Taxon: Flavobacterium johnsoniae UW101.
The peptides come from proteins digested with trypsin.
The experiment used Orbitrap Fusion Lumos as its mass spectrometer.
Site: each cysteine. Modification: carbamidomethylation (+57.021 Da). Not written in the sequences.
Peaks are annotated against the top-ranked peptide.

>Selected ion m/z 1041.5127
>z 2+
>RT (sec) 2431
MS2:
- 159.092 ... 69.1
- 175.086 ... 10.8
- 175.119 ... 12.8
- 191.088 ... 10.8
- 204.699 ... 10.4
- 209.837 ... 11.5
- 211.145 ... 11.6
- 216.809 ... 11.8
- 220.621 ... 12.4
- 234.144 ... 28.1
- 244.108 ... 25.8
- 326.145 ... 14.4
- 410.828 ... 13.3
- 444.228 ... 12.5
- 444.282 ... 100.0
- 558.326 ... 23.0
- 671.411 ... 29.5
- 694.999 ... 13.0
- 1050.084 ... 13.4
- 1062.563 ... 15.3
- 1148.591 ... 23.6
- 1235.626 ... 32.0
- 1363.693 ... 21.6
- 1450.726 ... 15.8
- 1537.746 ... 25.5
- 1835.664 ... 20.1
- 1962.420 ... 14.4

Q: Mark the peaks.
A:
ion	m/z
imm W	159.092
internal PL	211.145
y2	234.144
internal GW	244.108
b4	444.228
y4	444.282
y5	558.326
y6	671.411
y10	1148.591
y11	1235.626
y12	1363.693
y13	1450.726
y14	1537.746

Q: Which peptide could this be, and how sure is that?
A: IGWSTSSQSSFQDLNPLSK
Posterior probability: 0.99